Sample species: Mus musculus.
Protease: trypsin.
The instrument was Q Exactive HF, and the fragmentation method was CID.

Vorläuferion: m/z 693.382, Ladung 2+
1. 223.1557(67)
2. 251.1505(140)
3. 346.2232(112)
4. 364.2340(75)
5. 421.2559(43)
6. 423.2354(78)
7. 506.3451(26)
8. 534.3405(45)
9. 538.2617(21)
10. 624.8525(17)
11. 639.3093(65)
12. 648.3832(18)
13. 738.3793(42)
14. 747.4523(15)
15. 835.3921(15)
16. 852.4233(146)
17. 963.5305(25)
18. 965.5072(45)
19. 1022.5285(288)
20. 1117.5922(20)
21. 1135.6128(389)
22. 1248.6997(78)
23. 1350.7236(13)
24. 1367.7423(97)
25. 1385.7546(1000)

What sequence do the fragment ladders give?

At charge 2+, a precursor m/z of 693.382 gives a neutral mass of 1384.749 Da.

From the C-terminus, the y series, with water plus one proton (19.018) as its origin:
y? 423.2354: +404.2176 = unidentified residues
y? 538.2617: +115.0263 = D
y? 639.3093: +101.0476 = T
y? 738.3793: +99.0700 = V
y? 852.4233: +114.0440 = N
y? 965.5072: +113.0839 = L/I
y? 1022.5285: +57.0213 = G
y? 1135.6128: +113.0843 = L/I
y? 1248.6997: +113.0869 = L/I
Difference between MH+ and the last y ion: 137.06 = H

b series, N-terminal end first, starting from the mass of a proton (1.007):
b2 251.1505: +250.1432 = possibly H + L/I
b3 364.2340: +113.0835 = L/I
b4 421.2559: +57.0219 = G
b5 534.3405: +113.0846 = L/I
b6 648.3832: +114.0427 = N
b7 747.4523: +99.0691 = V
b9 963.5305: +216.0782 = possibly D + T, or E + S
The last b ion falls 404.22 short of MH+ minus water, which corresponds to unidentified residues

The steps fix HLLGLNVTD(404.2176 Da), where a mass stands for residues that they leave open. I and L are not distinguished.

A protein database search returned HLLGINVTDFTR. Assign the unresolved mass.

Gap 404.2176 -> FTR (404.217)
The whole peptide comes to 1384.746 Da, against 1384.749 measured.

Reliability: high
Assignments: 423.24 (y3); 538.26 (y4); 639.31 (y5); 738.38 (y6); 852.42 (y7); 965.51 (y8); 1022.53 (y9); 1135.61 (y10); 1248.70 (y11); 624.85 (y11++); 251.15 (b2); 364.23 (b3); 421.26 (b4); 534.34 (b5); 648.38 (b6); 747.45 (b7); 963.53 (b9); 835.39 (y7-NH3); 1117.59 (y10-H2O); 346.22 (b3-H2O); 223.16 (a2); 506.35 (a5); 1385.75 (p)